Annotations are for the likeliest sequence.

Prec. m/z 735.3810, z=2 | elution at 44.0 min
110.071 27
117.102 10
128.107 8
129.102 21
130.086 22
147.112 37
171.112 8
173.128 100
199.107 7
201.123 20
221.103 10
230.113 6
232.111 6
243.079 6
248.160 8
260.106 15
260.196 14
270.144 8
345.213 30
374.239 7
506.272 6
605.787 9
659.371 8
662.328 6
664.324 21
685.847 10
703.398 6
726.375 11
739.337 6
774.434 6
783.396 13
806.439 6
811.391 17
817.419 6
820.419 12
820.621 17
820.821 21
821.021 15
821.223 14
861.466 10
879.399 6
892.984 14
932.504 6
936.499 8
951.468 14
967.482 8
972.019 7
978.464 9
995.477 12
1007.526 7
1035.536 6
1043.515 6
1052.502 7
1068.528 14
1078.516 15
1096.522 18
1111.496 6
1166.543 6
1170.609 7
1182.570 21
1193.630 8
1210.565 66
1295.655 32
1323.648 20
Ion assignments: y1 (147.112), y2 (260.196), y3 (374.239), y6 (659.371), y7 (806.439), y11++ (685.847), b2 (260.106), b5 (664.324), b6 (811.391), b8 (995.477), b9 (1096.522), b10 (1210.565), b10++ (605.787), b11 (1323.648), b11++ (662.328), y1-H2O (129.102), y1-NH3 (130.086), y10-NH3 (1193.630), b9-H2O (1078.516), a2 (232.111), a6 (783.396), a8 (967.482), a9 (1068.528), a10 (1182.570), a11 (1295.655), parent-H2O++ (726.375)
Likeliest peptide: VC[+57.0215]TFRFPSTNIK
Confidence: 99%
Modifications: carbamidomethylation on C2; Formula: C66H104N18O18S; Intensity explained: 48%; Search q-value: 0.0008; Source protein: Forkhead box protein K2 (FOXK2, Q01167); Residues: 140-151; Neutral mass: 1468.747 Da

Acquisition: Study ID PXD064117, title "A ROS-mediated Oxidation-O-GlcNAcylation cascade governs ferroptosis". The sample was sourced from Homo sapiens. Conditions of this sample: material: immunoprecipitated FOXK2 protein; extract: FOXK2 immunoprecipitation, S-Trap digest. Cleaved with trypsin. The peptide ions were fragmented by HCD; the mass spectrometer was Orbitrap Fusion Lumos.